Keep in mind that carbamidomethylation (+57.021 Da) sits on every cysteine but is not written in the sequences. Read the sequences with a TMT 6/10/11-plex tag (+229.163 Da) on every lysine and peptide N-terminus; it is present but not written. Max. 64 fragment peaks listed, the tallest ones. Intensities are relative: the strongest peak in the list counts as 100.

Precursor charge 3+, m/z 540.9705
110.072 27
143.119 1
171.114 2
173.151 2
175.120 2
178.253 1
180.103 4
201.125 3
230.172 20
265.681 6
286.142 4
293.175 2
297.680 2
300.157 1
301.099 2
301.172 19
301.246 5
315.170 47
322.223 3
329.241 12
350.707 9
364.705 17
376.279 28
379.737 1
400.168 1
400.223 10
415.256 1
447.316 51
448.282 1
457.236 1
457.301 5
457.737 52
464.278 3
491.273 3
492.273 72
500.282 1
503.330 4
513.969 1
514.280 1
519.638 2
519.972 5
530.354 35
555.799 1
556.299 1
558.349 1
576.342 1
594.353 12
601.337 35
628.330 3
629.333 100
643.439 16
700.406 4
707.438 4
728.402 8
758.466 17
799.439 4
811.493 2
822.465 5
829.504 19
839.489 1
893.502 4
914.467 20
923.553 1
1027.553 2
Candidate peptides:
#1 VM(diox)HVADLM(ox)AK, probability 90%
Chemical formula: C64[13C]8H123N15[15N]2O20S2; Calculated mass: 1619.8781 Da; Matched intensity: 89%; Cleavages seen: 9 of 9; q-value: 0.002; Protein match: Glycolate oxidase iron-sulfur subunit (Dhaf_4384, B8FVI7); Residues: 401-410; Taxon: Desulfitobacterium hafniense; Observed mass: 1619.890 Da
Peak labels:
  629.333 b3
  492.273 b2
  457.737 b6 2+
  447.316 y2
  315.170 b3 2+
  530.354 y3-CH4SO
  601.337 a3
  376.279 y1
  110.072 imm(H)
  230.172 tag ion
  914.467 b6
  829.504 y6-CH4SO
  364.705 b4 2+
  758.466 y5-CH4SO
  643.439 y4-CH4SO
  329.241 b1
  594.353 y3
  400.223 b5 2+
  728.402 b4
  265.681 y3-CH4SO 2+
  301.246 a1
  822.465 y5
  700.406 a4
  286.142 internal-VAD
  799.439 b5
  707.438 y4
  893.502 y6
  464.278 a2
  297.680 y3 2+
  519.638 p-CH4SO 3+
  301.099 internal-M(diox)H
  1027.553 b7
  171.114 internal-VA
  514.280 b7 2+
  300.157 internal-ADL
  400.168 internal-M(diox)HV
  143.119 internal-VA-CO
  576.342 y3-H2O

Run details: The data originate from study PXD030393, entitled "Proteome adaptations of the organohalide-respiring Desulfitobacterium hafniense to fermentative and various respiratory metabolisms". The material is from Desulfitobacterium hafniense DCB-2. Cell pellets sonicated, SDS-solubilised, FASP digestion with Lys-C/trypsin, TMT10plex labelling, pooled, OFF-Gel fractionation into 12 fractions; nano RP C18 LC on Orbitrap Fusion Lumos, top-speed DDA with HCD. Peptides were produced with trypsin as the protease. MS/MS on Orbitrap Fusion Lumos, fragmentation by HCD.